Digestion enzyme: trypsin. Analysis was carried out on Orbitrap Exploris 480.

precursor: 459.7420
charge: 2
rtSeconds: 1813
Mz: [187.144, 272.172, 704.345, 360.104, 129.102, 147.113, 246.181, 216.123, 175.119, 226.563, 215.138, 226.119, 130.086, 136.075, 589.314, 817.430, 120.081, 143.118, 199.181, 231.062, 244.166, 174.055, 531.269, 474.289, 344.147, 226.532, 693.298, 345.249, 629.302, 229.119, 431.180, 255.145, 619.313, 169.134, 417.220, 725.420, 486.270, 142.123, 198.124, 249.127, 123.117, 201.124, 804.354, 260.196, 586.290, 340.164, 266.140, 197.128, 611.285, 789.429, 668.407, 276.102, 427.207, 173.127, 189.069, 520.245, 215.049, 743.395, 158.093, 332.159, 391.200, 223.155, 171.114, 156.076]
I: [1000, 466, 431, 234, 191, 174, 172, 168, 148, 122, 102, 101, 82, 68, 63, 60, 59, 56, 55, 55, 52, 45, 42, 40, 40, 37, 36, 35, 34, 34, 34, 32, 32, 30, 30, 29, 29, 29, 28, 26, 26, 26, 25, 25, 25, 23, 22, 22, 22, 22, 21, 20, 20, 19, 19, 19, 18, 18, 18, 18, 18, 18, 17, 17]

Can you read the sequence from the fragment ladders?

The neutral mass is 917.469 Da for the 2+ precursor at m/z 459.7420.

y series, read from the C-terminus, beginning at water plus a proton (19.018):
y1 147.113: +128.095 = K
y2 246.181: +99.068 = V
y3 345.249: +99.068 = V
y4 474.289: +129.040 = E
y5 589.314: +115.025 = D
y6 704.345: +115.031 = D
y7 817.430: +113.085 = L/I
Gap between the last y ion and the whole peptide (MH+): 101.05 = T

Peptide matched to the spectrum: TLDDEVVK, computed mass 917.471 Da. Caveat: nothing in these steps tells L from I.

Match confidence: near certain, 99%
Annotated peaks: 147.113 is y1; 246.181 is y2; 345.249 is y3; 474.289 is y4; 589.314 is y5; 704.345 is y6; 817.430 is y7; 215.138 is b2; 129.102 is y1-H2O; 130.086 is y1-NH3; 197.128 is b2-H2O; 187.144 is a2; 201.124 is internal-LD-CO; 229.119 is internal-LD; 231.062 is internal-DD; 344.147 is internal-LDD; 360.104 is internal-DDE